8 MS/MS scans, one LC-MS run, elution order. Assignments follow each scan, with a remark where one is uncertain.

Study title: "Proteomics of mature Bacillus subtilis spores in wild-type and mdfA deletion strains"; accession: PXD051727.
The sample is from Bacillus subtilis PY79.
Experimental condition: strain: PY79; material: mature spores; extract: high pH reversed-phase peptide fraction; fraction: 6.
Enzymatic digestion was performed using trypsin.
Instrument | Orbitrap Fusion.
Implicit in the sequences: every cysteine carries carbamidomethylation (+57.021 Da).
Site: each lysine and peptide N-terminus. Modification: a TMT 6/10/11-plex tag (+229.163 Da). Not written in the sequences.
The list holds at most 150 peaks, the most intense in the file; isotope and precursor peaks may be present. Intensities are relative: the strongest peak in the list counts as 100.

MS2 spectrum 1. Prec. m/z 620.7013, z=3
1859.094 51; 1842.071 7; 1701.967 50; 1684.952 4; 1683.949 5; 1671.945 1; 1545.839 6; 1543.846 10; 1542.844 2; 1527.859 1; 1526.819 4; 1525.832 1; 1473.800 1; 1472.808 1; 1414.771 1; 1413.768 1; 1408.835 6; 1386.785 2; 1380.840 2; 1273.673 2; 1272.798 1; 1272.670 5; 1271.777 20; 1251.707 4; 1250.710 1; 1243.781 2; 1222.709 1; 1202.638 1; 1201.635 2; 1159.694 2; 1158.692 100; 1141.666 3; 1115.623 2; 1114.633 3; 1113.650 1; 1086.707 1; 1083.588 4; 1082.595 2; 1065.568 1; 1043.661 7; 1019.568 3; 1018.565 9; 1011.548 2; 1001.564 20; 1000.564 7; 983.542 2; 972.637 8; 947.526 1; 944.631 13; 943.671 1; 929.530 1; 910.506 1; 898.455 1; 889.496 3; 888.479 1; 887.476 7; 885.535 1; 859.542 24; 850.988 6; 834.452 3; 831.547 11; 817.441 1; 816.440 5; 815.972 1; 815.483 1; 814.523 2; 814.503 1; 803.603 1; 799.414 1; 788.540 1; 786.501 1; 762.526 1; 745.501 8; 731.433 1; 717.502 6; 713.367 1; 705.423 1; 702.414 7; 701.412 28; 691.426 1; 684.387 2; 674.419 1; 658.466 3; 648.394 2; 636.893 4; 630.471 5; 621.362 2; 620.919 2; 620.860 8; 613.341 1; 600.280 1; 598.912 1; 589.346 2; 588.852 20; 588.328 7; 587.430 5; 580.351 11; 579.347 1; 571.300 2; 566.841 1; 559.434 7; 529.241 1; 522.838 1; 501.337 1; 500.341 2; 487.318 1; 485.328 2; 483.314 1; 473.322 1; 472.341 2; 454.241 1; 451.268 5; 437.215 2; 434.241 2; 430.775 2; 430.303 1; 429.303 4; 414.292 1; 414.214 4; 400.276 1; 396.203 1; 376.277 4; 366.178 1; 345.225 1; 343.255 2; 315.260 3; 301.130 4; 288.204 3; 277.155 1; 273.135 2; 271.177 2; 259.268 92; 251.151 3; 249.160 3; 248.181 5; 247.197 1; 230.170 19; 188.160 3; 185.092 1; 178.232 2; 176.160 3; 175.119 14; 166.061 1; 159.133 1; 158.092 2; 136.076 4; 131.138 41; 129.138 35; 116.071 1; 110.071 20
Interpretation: KASNLADIHYIR isolated at M+1
Probability correct: 0.99
Calculated monoisotopic mass: 1858.0831 Da; From protein: UTP--glucose-1-phosphate uridylyltransferase (gtaB, Q05852); Location: 92-103; Stretches of unproven order: none
Peaks accounted for: 1158.692 b7, 1859.094 precursor, 131.138 reporter, 129.138 reporter, 701.412 y5, 859.542 b4, 1001.564 y8 isotope, 110.071 immonium H, 1271.777 b8, 230.170 cleaved tag, 175.119 y1, 831.547 a4, 745.501 b3, 588.328 y4, 1000.564 y8, 887.476 y7, 559.434 a1, 702.414 y5 isotope, 1043.661 b6, 717.502 a3, 1408.835 b9, 587.430 b1, 816.440 y6, 630.471 a2, 1272.670 y11, 451.268 y3, 414.214 IHY internal, 301.130 HY internal, 136.076 immonium Y, 658.466 b2, 251.151 IH internal, 249.160 YI-CO internal, 1141.666 b7-NH3, 288.204 y2, 1273.673 y11 isotope, 434.241 y3-NH3, 571.300 y4-NH3, 684.387 y5-NH3, 1159.694 b7 isotope, 158.092 y1-NH3, 1243.781 a8, 1201.635 y10, 271.177 y2-NH3, 273.135 HY-CO internal, 983.542 y8-NH3, 437.215 ADIH internal, 1380.840 a9, 277.155 YI internal, 366.178 DIH internal, 888.479 y7 isotope, 799.414 y6-NH3, 817.441 y6 isotope, 1202.638 y10 isotope, 529.241 DIHY internal

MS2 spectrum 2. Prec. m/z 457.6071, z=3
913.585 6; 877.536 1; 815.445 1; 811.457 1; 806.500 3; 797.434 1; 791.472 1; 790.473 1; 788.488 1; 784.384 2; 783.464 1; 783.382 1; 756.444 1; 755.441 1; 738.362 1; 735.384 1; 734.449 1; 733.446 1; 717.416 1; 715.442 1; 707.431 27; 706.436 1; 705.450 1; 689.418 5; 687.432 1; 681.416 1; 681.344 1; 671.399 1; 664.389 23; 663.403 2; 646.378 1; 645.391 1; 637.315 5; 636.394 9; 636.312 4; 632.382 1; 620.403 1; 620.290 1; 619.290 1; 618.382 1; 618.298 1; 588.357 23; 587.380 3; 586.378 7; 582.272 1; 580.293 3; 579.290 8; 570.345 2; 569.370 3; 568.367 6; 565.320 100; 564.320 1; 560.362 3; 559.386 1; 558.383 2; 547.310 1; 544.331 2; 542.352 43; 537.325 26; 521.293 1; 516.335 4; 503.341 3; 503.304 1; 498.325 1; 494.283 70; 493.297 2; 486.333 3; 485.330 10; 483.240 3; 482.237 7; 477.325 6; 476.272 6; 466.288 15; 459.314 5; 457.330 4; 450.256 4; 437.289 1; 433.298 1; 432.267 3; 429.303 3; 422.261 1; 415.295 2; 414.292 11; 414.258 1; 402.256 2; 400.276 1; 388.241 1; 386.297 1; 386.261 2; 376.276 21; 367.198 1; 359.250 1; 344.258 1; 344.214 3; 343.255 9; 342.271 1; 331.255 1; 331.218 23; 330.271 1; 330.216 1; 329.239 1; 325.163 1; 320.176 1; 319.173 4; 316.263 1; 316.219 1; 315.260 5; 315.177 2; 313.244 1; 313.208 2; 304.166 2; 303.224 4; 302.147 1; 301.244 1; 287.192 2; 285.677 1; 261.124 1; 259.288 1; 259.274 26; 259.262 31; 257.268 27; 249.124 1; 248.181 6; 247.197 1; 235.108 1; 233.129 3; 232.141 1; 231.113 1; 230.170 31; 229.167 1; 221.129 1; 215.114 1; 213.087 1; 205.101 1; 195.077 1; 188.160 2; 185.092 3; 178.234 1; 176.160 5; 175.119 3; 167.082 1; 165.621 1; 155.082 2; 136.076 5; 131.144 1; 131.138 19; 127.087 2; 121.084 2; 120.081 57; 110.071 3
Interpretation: TYAVFT(-h2o)TK
Probability correct: 0.75
Alternative assignments: TYAVFTT(-h2o)K, 0.10
The fragments leave the site open.
From protein: Uncharacterized zinc protease YmfH (ymfH, O31766); Location: 36-43
Peaks accounted for, assuming the first: 565.320 b3, 494.283 b2, 120.081 immonium F, 542.352 y3-H2O, 230.170 cleaved tag, 707.431 y4, 537.325 a3, 664.389 b4, 331.218 b1, 376.276 y1, 131.138 reporter, 466.288 a2, 636.394 a4, 477.325 y2, 476.272 b2-H2O, 136.076 immonium Y, 689.418 y4-H2O, 459.314 y2-H2O, 303.224 a1, 560.362 y3, 806.500 y5, 185.092 T(-h2o)T internal, 121.084 immonium F isotope, 547.310 b3-H2O, 646.378 b4-H2O, 131.144 reporter, 811.457 b5, 167.082 T(-h2o)T-H2O internal, 783.464 a5, 359.250 y1-NH3, 788.488 y5-H2O, 231.113 FT(-h2o) internal, 877.536 y6, 235.108 YA internal

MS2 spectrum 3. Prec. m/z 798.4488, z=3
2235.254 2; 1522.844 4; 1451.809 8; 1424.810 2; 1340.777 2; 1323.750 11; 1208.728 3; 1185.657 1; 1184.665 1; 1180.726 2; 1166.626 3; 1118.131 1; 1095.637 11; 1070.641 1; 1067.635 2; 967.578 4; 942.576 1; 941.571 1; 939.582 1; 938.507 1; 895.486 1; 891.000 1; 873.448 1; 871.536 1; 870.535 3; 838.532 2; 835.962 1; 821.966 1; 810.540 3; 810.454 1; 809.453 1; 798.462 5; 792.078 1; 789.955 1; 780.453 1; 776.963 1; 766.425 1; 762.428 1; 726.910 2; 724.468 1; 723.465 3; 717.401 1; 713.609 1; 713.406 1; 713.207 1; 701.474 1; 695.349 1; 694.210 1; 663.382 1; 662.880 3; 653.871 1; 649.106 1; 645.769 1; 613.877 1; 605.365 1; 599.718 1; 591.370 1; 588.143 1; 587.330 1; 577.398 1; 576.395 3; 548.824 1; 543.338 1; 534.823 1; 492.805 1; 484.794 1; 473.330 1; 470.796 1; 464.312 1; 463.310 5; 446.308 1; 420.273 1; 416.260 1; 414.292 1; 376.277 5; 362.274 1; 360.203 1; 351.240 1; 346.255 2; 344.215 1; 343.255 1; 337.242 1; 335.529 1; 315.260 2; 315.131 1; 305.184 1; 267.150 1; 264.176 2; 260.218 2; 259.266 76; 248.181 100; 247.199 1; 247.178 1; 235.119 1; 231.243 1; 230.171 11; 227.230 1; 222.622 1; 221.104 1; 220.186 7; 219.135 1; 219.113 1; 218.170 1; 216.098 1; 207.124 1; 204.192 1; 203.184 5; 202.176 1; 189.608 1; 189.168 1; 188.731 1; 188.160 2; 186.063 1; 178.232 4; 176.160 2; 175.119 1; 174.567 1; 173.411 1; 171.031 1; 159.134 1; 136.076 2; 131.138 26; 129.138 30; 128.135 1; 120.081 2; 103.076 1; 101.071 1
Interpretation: NKHEQIDQ(deam)AFFLSK
Probability correct: 0.65
Alternative assignments: NKHEQIDQAFFLSK isolated at M+1, 0.30
Either deamidation, or the instrument picked a heavier isotope.
From protein: Putative ribosomal RNA large subunit methyltransferase YwbD (ywbD, P39587); Location: 69-82
Peaks accounted for, assuming the first: 129.138 reporter, 131.138 reporter, 1095.637 b5, 230.171 cleaved tag, 1323.750 b7, 463.310 y2, 376.277 y1, 798.462 precursor+++, 967.578 b4, 723.465 y4, 810.540 a3, 576.395 y3, 1208.728 b6, 870.535 y5, 1180.726 a6, 120.081 immonium F, 838.532 b3, 941.571 y6, 939.582 a4, 835.962 b10++, 344.215 b1, 351.240 b2++, 128.135 reporter, 653.871 b7-NH3++, 701.474 b2, 724.468 y4 isotope, 101.071 immonium Q, 464.312 y2 isotope, 942.576 y6 isotope, 577.398 y3 isotope, 871.536 y5 isotope

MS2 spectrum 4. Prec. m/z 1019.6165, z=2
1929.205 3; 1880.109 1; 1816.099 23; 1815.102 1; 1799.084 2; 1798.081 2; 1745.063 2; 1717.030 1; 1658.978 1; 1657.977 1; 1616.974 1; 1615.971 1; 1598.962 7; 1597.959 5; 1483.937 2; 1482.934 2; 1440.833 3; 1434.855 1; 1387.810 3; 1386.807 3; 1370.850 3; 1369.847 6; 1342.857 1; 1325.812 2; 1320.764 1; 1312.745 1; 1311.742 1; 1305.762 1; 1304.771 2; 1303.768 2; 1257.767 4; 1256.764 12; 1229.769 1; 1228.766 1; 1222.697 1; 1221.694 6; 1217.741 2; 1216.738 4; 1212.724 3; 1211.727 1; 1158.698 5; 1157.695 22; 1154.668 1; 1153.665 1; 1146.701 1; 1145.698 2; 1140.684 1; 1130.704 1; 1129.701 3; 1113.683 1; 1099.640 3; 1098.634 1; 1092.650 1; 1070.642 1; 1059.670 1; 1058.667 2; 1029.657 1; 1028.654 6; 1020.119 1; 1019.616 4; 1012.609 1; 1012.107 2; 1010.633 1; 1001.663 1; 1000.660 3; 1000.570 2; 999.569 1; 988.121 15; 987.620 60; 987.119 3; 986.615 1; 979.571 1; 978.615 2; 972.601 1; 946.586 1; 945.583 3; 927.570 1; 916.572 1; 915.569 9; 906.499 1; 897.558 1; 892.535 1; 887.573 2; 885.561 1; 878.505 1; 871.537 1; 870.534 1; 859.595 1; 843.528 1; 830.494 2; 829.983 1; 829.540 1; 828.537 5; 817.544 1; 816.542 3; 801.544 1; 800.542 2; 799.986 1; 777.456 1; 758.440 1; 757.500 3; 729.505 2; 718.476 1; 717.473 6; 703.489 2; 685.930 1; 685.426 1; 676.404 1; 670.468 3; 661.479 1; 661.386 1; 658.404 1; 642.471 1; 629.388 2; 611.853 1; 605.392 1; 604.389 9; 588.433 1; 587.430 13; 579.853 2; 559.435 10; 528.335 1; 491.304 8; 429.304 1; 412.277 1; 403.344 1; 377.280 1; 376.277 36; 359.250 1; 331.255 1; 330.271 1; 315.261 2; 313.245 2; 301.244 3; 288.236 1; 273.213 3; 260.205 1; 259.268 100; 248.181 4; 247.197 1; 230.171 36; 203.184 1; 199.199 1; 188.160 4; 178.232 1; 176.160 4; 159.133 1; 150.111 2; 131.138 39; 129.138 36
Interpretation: KM(ox)SASIEVLLDK isolated at M+1
Probability correct: 0.99
Calculated monoisotopic mass: 2036.2160 Da; From protein: Sporulation-specific protease YabG (yabG, P37548); Location: 144-155; Stretches of unproven order: none
Peaks accounted for: 987.620 precursor-CH4SO++ isotope, 131.138 reporter, 376.277 y1, 230.171 cleaved tag, 129.138 reporter, 1157.695 b7-CH4SO, 988.121 precursor-CH4SO++ 2nd isotope, 587.430 b1, 1256.764 b8-CH4SO, 559.435 a1, 915.569 b5-CH4SO, 604.389 y3, 491.304 y2, 1598.962 b11-CH4SO isotope, 717.473 y4, 1221.694 b7, 1369.847 b9-CH4SO, 1028.654 b6-CH4SO, 1158.698 b7-CH4SO isotope, 1597.959 b11-CH4SO, 828.537 b4-CH4SO, 1257.767 b8-CH4SO isotope, 1216.738 y9, 816.542 y5, 945.583 y6, 987.119 precursor-CH4SO++, 1386.807 y11-CH4SO, 670.468 b2-CH4SO, 757.500 b3-CH4SO, 1370.850 b9-CH4SO isotope, 1387.810 y11-CH4SO isotope, 1217.741 y9 isotope, 1483.937 b10-CH4SO isotope, 1145.698 y8, 1303.768 y10, 1482.934 b10-CH4SO, 1058.667 y7, 1304.771 y10 isotope, 979.571 b5, 588.433 b1 isotope, 946.586 y6 isotope, 1059.670 y7 isotope, 1146.701 y8 isotope, 916.572 b5-CH4SO isotope, 359.250 y1-NH3, 817.544 y5 isotope, 1029.657 b6-CH4SO isotope, 1222.697 b7 isotope, 1092.650 b6, 718.476 y4 isotope, 1320.764 b8, 377.280 y1 isotope, 892.535 b4, 927.570 y6-H2O, 605.392 y3 isotope, 829.540 b4-CH4SO isotope

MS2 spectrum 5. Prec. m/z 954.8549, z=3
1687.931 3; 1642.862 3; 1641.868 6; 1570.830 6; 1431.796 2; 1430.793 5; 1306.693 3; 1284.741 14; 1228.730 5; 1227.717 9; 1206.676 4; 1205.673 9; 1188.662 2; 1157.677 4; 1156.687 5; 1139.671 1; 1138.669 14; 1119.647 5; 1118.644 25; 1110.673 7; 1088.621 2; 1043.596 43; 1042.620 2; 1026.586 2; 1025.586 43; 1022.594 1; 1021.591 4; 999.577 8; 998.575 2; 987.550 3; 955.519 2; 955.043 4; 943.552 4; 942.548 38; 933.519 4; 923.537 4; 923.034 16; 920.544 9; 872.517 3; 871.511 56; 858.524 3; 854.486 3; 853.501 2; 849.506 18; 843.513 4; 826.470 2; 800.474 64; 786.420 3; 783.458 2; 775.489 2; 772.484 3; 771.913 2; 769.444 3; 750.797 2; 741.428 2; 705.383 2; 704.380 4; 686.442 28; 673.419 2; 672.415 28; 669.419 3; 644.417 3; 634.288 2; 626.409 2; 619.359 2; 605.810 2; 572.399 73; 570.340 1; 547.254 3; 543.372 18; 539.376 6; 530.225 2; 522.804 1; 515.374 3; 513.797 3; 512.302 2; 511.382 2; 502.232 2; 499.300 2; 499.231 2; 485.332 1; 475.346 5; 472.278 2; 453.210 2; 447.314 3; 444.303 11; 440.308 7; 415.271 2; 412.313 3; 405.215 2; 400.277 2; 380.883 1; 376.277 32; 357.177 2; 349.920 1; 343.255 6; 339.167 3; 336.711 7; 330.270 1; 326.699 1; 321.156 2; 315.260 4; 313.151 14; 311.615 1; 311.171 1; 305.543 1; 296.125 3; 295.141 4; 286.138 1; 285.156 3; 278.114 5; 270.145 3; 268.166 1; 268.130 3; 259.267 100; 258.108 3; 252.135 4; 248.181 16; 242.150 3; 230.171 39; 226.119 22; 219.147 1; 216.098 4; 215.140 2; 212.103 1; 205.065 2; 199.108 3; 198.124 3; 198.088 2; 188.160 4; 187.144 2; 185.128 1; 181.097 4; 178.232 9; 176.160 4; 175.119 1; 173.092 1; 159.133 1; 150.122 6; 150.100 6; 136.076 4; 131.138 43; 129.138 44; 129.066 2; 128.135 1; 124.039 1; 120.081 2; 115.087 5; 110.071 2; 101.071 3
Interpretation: LTVEQAATLAGM(ox)PQSPTAYNPVK isolated at M+1
Probability correct: 0.99
Calculated monoisotopic mass: 2860.5410 Da; From protein: Penicillin-binding protein 1A/1B (ponA, P39793); Location: 221-243; Stretches of unproven order: P13-Q14
Peaks accounted for: 572.399 y3, 800.474 b5, 871.511 b6, 129.138 reporter, 1025.586 b8-H2O, 131.138 reporter, 1043.596 b8, 230.171 cleaved tag, 942.548 b7, 376.277 y1, 686.442 y4, 672.415 b4, 1118.644 y8, 226.119 PQ internal, 543.372 b3, 849.506 y5, 313.151 PQS internal, 1284.741 b11, 1138.669 b9-H2O, 444.303 b2, 1205.673 y9, 1227.717 b10, 920.544 y6, 343.255 b1, 1156.687 b9, 475.346 y2, 1119.647 y8 isotope, 1228.730 b10 isotope, 1430.793 y11, 278.114 YN internal, 1206.676 y9 isotope, 252.135 PTA-H2O internal, 943.552 b7 isotope, 315.260 a1, 181.097 PT-H2O internal, 136.076 immonium Y, 1021.591 y7, 295.141 PQS-H2O internal, 843.513 a6, 216.098 QS internal, 242.150 LAG internal, 547.254 PTAYN internal, 198.124 PQ-CO internal, 270.145 PTA internal, 199.108 PT internal, 339.167 VEQ-H2O internal, 515.374 a3, 268.130 SPT-H2O internal, 669.419 y4-NH3, 258.108 EQ internal, 854.486 b6-NH3, 644.417 a4, 101.071 immonium Q, 872.517 b6 isotope, 772.484 a5, 357.177 VEQ internal, 1026.586 b8-H2O isotope, 853.501 b6-H2O, 187.144 TL-CO internal, 1431.796 y11 isotope, 198.088 QS-H2O internal, 673.419 b4 isotope, 205.065 GM(ox) internal, 129.066 AG internal, 215.140 TL internal, 185.128 LA internal, 311.171 NPV internal, 1139.671 b9-H2O isotope, 128.135 reporter, 1022.594 y7 isotope, 173.092 AT internal, 212.103 NP internal, 286.138 SPT internal

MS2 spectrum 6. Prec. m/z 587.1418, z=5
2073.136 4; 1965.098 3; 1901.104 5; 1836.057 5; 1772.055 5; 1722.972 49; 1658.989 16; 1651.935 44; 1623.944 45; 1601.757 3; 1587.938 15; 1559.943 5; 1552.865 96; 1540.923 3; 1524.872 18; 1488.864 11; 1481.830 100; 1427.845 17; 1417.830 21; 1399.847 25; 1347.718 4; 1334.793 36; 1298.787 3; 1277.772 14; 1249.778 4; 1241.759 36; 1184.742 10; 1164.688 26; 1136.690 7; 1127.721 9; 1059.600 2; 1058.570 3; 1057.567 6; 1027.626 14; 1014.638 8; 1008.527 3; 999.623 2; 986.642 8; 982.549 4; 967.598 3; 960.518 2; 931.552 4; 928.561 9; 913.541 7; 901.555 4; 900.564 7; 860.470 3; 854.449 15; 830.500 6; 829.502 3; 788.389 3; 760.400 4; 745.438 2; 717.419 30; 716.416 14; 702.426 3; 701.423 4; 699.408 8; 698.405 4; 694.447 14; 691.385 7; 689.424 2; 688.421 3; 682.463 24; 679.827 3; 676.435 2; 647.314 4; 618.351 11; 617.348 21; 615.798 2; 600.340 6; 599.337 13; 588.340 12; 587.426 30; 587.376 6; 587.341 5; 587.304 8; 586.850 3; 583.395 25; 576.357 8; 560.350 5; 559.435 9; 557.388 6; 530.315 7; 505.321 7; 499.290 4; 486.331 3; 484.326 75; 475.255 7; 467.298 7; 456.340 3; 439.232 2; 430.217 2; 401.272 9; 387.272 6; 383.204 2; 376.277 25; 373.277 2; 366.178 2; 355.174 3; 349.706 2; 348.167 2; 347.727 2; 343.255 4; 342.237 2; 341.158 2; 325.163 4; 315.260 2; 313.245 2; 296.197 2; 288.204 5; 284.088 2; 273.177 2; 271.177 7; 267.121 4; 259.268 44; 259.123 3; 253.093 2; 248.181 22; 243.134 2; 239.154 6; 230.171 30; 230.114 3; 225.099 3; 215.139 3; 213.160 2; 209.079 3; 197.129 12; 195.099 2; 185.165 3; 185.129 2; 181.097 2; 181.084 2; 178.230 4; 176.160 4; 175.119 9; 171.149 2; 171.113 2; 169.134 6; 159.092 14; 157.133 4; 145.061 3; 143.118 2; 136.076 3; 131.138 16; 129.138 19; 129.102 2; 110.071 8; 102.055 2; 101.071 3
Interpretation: IITHPHVHLGM(ox)AVALEN(deam)GLVVPVIR
Probability correct: 0.85
Alternative assignments: IITHPHVHLGM(ox)AVALENGLVVPVIR isolated at M+1, 0.05
Either deamidation, or the instrument picked a heavier isotope.
Calculated monoisotopic mass: 2930.6731 Da; Precursor mass error: -0.2 ppm; From protein: Dihydrolipoyllysine-residue acetyltransferase component of acetoin cleaving system (acoC, O31550); Location: 256-280; Stretches of unproven order: P5-H6, N17-L19
Peaks accounted for, assuming the first: 1481.830 b11, 1552.865 b12, 484.326 y4, 1722.972 b14, 1623.944 a13, 1651.935 b13, 1334.793 b10, 717.419 y14-NH3++, 230.171 cleaved tag, 1164.688 b8, 583.395 y5, 682.463 y6, 1417.830 b11-CH4SO, 129.138 reporter, 1524.872 a12, 131.138 reporter, 1587.938 b13-CH4SO, 1277.772 b9, 1027.626 b7, 694.447 b4, 197.129 VP internal, 1488.864 b12-CH4SO, 175.119 y1, 928.561 b6, 110.071 immonium H, 467.298 y4-NH3, 900.564 a6, 1136.690 a8, 271.177 y2-NH3, 387.272 y3, 169.134 VP-CO internal, 557.388 b3, 1772.055 b15-CH4SO, 1836.057 b15, 288.204 y2, 1901.104 b16-CH4SO, 157.133 AL-CO internal, 1249.778 a9, 343.255 b1, 1965.098 b16, 215.139 IT internal, 185.165 LV-CO internal, 456.340 b2, 967.598 y9, 315.260 a1, 213.160 LV internal, 102.055 immonium E, 296.197 VVP internal, 676.435 b4-H2O, 171.113 LG internal, 347.727 b4++, 243.134 LE internal, 185.129 AL internal, 143.118 LG-CO internal

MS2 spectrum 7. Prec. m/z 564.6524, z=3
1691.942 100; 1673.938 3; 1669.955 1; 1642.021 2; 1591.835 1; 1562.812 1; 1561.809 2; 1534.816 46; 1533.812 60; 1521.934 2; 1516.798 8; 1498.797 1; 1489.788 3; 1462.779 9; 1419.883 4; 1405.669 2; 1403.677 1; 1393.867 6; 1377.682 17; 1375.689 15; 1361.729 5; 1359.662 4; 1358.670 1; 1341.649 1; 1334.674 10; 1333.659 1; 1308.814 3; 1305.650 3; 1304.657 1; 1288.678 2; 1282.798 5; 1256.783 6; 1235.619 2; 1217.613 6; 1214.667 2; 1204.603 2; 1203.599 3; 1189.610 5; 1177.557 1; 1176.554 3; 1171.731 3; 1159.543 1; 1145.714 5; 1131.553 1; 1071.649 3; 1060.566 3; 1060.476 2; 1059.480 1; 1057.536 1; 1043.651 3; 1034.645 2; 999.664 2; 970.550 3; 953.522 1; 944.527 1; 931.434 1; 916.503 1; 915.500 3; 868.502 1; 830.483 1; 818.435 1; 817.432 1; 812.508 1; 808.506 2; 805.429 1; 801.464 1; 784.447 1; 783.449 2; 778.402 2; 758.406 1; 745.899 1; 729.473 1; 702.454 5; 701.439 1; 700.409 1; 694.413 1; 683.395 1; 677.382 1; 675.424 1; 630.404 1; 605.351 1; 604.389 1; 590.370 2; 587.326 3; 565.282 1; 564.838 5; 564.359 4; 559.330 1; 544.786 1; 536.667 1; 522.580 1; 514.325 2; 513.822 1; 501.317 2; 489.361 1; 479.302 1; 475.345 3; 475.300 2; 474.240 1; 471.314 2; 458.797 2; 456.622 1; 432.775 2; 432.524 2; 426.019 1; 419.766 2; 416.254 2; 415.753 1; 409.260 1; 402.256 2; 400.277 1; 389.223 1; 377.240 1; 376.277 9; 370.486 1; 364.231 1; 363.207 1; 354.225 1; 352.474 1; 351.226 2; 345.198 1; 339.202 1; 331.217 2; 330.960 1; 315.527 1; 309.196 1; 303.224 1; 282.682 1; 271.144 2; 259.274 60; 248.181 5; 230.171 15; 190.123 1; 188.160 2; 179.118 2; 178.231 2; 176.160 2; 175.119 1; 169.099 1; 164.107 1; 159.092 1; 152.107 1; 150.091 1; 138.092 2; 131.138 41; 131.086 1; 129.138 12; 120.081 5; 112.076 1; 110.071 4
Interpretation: TFAQFLEEVK with a sodium ion in place of a proton (+21.982 Da); the site is not settled
Probability correct: 0.30
Peaks accounted for: 1691.942 precursor, 131.138 reporter, 230.171 cleaved tag, 129.138 reporter, 376.277 y1, 1217.613 b8, 120.081 immonium F, 1361.729 y9, 1189.610 a8, 475.345 y2, 331.217 b1, 1214.667 y8, 677.382 b4, 604.389 y3, 303.224 a1, 868.502 y5

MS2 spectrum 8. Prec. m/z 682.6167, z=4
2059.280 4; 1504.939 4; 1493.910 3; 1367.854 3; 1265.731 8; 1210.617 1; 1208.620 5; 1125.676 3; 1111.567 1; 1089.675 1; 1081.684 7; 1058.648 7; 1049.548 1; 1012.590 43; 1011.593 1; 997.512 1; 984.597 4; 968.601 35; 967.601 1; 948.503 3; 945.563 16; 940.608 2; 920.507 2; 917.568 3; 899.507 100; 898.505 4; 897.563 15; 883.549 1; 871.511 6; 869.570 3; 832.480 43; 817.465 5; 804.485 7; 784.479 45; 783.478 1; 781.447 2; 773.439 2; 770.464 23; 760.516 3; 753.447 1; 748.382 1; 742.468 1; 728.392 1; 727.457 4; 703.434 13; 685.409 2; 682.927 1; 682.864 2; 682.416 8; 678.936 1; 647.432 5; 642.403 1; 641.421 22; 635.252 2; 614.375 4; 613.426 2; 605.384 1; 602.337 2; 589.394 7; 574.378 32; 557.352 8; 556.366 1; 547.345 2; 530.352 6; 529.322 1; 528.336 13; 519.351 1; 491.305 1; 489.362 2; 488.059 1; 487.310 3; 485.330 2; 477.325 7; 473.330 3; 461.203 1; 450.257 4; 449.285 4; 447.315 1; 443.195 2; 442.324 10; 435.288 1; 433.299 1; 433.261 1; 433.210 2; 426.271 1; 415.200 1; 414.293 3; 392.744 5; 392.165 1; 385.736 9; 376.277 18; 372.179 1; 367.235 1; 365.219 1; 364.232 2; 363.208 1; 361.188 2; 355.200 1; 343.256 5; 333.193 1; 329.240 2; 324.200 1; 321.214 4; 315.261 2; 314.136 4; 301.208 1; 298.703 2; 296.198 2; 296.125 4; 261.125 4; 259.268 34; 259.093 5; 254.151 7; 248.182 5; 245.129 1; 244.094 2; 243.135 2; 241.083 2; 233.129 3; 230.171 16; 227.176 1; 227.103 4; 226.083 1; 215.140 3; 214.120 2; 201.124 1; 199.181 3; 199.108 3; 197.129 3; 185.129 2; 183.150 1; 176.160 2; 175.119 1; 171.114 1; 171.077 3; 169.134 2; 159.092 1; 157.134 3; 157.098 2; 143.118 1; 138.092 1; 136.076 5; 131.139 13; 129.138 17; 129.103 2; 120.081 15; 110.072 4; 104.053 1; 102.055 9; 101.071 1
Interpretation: LVFNEILPESFPYMNEPTK isolated at M+1
Probability correct: 0.99
Calculated monoisotopic mass: 2725.4443 Da; From protein: DNA-directed RNA polymerase subunit beta' (rpoC, P37871); Location: 565-583; Stretches of unproven order: P8-F11, N15-E16
Peaks accounted for: 832.480 b5, 574.378 y3, 376.277 y1, 129.138 reporter, 945.563 b6, 230.171 cleaved tag, 120.081 immonium F, 703.434 b4, 131.139 reporter, 442.324 b2, 102.055 immonium E, 557.352 y3-NH3, 589.394 b3, 804.485 a5, 477.325 y2, 1058.648 b7, 1208.620 y8, 136.076 immonium Y, 343.256 b1, 817.465 y5, 314.136 PES internal, 296.125 PES-H2O internal, 917.568 a6, 948.503 y6, 685.409 y4-H2O, 361.188 VFN internal, 635.252 PYMNE internal, 315.261 a1, 461.203 PESF internal, 556.366 y3-H2O, 1111.567 y7, 104.053 immonium M, 392.165 PYM internal